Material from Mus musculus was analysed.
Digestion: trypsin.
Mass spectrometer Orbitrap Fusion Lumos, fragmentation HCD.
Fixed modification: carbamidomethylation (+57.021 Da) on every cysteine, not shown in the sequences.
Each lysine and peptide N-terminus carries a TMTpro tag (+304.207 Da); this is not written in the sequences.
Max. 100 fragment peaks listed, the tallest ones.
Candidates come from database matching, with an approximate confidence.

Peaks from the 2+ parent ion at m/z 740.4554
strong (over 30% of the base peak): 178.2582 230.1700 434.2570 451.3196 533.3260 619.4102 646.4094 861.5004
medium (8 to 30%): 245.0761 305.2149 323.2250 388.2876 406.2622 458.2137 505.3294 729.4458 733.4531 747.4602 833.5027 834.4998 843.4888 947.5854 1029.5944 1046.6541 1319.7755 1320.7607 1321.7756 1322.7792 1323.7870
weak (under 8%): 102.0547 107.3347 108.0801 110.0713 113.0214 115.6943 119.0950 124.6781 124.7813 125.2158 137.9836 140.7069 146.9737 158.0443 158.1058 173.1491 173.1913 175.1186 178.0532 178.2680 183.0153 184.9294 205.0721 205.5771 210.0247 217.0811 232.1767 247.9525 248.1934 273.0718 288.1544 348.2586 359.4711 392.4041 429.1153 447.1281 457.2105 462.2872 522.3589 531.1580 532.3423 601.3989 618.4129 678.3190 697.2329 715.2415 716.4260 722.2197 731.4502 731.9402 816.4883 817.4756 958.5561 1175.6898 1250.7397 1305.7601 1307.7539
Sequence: EVLTNPAK
Match probability: 0.99
Other possibilities: none found
Mods: only the fixed ones; Formula: C54[13C]14H116N12[15N]4O19; Calculated mass: 1478.8954 Da; Mass error: +0.6 ppm; Share of listed intensity explained: 61%; Protein: Protein arginine methyltransferase NDUFAF7, mitochondrial (Ndufaf7, Q9CWG8); Location: 60-67; Taxon: Mus musculus; Residues the ladder does not order: none
Fragment annotation: 619.41 [y3]; 861.50 [b5]; 434.26 [b1]; 451.32 [y1]; 533.33 [b2]; 646.41 [b3]; 733.45 [y4]; 747.46 [b4]; 834.50 [y5]; 947.59 [y6]; 305.21 [tag ion]; 505.33 [a2]; 843.49 [b5-H2O]; 833.50 [a5]; 1046.65 [y7]; 1029.59 [b7]; 406.26 [a1]; 729.45 [b4-H2O]; 731.94 [parent-NH3 2+]; 618.41 [a3]; 817.48 [y5-NH3]; 958.56 [b6]; 522.36 [y2]; 731.45 [parent-H2O 2+]; 716.43 [y4-NH3]; 816.49 [y5-H2O]; 601.40 [y3-H2O]; 102.05 [imm E]